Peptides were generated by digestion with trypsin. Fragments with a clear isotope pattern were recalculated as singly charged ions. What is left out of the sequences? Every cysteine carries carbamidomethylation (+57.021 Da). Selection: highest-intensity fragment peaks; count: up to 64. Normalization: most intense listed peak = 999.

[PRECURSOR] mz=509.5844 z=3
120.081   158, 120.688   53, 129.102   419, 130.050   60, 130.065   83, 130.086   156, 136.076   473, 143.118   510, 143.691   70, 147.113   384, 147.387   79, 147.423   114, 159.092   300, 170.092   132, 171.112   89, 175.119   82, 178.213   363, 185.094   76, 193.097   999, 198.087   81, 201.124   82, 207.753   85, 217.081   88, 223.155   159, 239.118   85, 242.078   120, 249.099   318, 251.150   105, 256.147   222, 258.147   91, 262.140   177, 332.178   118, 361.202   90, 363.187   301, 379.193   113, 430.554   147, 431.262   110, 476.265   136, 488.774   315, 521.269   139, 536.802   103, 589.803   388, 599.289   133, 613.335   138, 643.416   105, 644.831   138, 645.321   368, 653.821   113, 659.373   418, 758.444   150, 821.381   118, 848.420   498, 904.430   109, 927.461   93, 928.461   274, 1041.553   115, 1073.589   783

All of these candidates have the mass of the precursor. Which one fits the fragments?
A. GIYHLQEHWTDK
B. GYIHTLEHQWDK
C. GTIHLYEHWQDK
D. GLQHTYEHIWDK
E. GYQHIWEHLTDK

Which one? E, GYQHIWEHLTDK. The b and y ions that match come to 4 for A, 3 for B, 2 for C, 3 for D and 11 for E.

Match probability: 99%
Ions assigned: y1-H2O 129.102, y1-NH3 130.086, immonium Y 136.076, y1 147.113, immonium W 159.092, a2 193.097, internal-TD 217.081, internal-HI-CO 223.155, internal-HI 251.150, y2 262.140, y3 363.187, y4 476.265, y8 2+ 521.269, y9 2+ 589.803, b5 599.289, y5 613.335, y10-H2O 2+ 644.831, y10-NH3 2+ 645.321, y10 2+ 653.821, y7 928.461, y8 1041.553